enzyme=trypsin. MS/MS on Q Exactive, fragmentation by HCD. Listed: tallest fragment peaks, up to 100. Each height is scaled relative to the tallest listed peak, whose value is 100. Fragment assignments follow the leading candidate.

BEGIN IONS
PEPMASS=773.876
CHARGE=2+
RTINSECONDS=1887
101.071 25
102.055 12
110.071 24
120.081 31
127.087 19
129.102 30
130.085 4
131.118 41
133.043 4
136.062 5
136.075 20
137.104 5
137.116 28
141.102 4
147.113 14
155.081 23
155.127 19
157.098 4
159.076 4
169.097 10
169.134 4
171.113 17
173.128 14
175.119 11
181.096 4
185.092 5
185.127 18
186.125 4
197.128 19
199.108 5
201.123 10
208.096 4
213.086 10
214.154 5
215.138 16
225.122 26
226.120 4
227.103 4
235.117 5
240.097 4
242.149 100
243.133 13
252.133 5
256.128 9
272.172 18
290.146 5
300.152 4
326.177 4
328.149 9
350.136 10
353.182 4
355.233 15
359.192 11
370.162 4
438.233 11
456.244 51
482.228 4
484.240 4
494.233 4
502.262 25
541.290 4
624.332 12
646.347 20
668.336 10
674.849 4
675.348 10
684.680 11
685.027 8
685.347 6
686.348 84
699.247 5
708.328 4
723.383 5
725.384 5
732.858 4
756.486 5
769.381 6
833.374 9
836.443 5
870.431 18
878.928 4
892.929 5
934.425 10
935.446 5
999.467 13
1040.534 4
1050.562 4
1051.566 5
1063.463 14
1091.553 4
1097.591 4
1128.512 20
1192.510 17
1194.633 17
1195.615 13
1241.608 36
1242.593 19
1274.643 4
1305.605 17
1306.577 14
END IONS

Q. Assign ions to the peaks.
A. 101.071 is immonium Q, 102.055 is immonium E, 136.075 is immonium Y, 185.127 is y1, 214.154 is a2, 225.122 is b2-17, 242.149 is b2, 355.233 is b3, 502.262 is y4, 668.336 is y6-18, 686.348 is y6, 708.328 is y12-18^2, 769.381 is y7-64, 833.374 is y7, 870.431 is y8-64, 934.425 is y8, 999.467 is y9-64, 1063.463 is y9, 1128.512 is y10-64, 1192.510 is y10, 1305.605 is b11

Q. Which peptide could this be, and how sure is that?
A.
1. LQLEETM(+15.99)PSPYGR(+10.01) (0.99)